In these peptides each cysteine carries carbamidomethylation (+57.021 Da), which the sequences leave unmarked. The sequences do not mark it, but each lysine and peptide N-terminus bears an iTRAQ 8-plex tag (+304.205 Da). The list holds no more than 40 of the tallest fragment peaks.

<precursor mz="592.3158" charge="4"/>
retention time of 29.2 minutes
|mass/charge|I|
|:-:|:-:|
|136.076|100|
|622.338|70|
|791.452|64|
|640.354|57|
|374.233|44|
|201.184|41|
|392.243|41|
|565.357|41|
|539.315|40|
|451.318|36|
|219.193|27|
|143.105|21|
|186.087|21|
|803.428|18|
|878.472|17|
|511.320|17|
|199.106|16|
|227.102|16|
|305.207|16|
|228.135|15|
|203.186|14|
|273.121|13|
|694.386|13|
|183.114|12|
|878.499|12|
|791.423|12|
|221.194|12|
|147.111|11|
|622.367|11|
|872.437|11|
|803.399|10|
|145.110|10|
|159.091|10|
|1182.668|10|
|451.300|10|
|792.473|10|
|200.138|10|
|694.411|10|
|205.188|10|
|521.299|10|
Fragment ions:
* 451.318 = y(1) +K
* 565.357 = y(2) +N
* 694.411 = y(3) +E
* 791.452 = y(4) +P
* 878.499 = y(5) +S
* 392.243 = b(1) +S
* 539.315 = b(2) +F
* 640.354 = b(3) +T
* 803.428 = b(4) +Y
* 521.299 = b(2)-H2O
* 622.338 = b(3)-H2O
* 872.437 = b(5)-H2O
* 511.320 = a(2)
* 186.087 = int(GQ)
* 199.106 = int(PE-CO)
* 200.138 = int(QV-CO)
* 227.102 = int(PE)
* 228.135 = int(QV)
* 273.121 = int(SGQ)
* 136.076 = Y immonium
Best match: SFTYSSGQVNLSPENK [99%]
Calculated monoisotopic mass: 2365.2375 Da; Error: -1.4 ppm; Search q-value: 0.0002; Source protein: Anaphylatoxin-like domain-containing protein (A0ABI7X0R5); Species: Felis catus

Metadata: Sample species: Felis catus. Digestion was done with trypsin. Source instrument: TripleTOF 5600.